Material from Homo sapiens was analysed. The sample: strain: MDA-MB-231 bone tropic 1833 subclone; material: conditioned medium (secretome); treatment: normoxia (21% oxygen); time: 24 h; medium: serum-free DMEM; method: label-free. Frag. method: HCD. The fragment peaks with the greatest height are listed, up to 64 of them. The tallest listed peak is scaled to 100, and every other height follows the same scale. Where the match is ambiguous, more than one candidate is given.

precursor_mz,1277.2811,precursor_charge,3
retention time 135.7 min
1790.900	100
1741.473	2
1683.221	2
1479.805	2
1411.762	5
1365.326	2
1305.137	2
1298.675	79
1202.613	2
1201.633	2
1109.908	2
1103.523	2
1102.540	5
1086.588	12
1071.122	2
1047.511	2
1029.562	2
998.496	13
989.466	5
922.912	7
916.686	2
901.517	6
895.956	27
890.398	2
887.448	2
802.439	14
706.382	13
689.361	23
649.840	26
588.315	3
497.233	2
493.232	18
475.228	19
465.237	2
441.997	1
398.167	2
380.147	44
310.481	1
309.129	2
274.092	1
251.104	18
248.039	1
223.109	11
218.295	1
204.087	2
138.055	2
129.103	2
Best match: [Carbamyl]-ALDFEQEMATAASSSSLEKSYELPDGQVITIGNER, 90%
Modified residues: carbamylation on the N-terminus; Mass error: +5.6 ppm; Intensity explained: 86%; Order not shown by the fragments: A1-K19, S20-E22, G32-R35
Ion assignments:
1790.900	100 [y16]
1741.473	2 [n/a]
1683.221	2 [n/a]
1479.805	2 [n/a]
1411.762	5 [y13]
1365.326	2 [n/a]
1305.137	2 [n/a]
1298.675	79 [y12]
1202.613	2 [y22-H2O^2+]
1201.633	2 [y11]
1109.908	2 [n/a]
1103.523	2 [n/a]
1102.540	5 [n/a]
1086.588	12 [y10]
1071.122	2 [n/a]
1047.511	2 [n/a]
1029.562	2 [y9]
998.496	13 [n/a]
989.466	5 [n/a]
922.912	7 [n/a]
916.686	2 [n/a]
901.517	6 [y8]
895.956	27 [y16^2+]
890.398	2 [n/a]
887.448	2 [y16-NH3^2+]
802.439	14 [y7]
706.382	13 [y13^2+]
689.361	23 [y6]
649.840	26 [y12^2+]
588.315	3 [y5]
497.233	2 [n/a]
493.232	18 [internal-SYEL]
475.228	19 [y4]
465.237	2 [n/a]
441.997	1 [n/a]
398.167	2 [internal-PDGQ]
380.147	44 [internal-SYE]
310.481	1 [n/a]
309.129	2 [n/a]
274.092	1 [n/a]
251.104	18 [internal-SY]
248.039	1 [n/a]
223.109	11 [internal-SY-CO]
218.295	1 [n/a]
204.087	2 [n/a]
138.055	2 [n/a]
129.103	2 [n/a]